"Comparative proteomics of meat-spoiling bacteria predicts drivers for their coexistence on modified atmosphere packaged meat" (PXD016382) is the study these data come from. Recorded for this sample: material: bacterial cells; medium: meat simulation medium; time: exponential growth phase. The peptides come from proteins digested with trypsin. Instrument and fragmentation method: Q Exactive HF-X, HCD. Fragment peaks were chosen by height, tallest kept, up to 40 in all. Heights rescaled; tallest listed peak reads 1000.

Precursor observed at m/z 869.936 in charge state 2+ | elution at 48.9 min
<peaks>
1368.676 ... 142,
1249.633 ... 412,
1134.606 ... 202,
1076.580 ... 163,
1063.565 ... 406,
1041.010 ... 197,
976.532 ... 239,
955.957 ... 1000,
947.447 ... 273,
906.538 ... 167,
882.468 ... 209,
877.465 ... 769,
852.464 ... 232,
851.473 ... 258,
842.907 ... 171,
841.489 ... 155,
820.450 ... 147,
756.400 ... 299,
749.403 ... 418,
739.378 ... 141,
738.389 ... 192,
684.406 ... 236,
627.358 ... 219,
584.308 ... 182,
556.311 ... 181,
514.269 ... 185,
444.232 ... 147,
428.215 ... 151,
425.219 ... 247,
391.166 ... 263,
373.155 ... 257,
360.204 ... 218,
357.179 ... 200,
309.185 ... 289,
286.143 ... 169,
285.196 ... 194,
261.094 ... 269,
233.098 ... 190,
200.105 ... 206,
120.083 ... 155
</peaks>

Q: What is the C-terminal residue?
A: R, that is, arginine.

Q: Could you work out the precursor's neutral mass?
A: From (m/z − 1.00728) × 2 we get 1737.857 Da.

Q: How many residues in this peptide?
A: A total of 16 residues.

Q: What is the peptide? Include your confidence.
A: EFNVDASVGAPQVSYR (99%)

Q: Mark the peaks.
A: 877.465 y8, 749.403 y6, 1249.633 y12, 1063.565 y10, 391.166 b3, 373.155 b3-H2O, 425.219 y3, 976.532 y9, 1134.606 y11, 286.143 internal VDA, 120.083 immonium F

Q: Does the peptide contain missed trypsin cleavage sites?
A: None present.

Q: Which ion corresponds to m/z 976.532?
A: The ion at m/z 976.532 is y9, corresponding to the last 9 residues (VGAPQVSYR), charge 1+.

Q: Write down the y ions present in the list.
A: y3, y6, y8, y9, y10, y11 and y12.

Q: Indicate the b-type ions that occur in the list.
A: b3.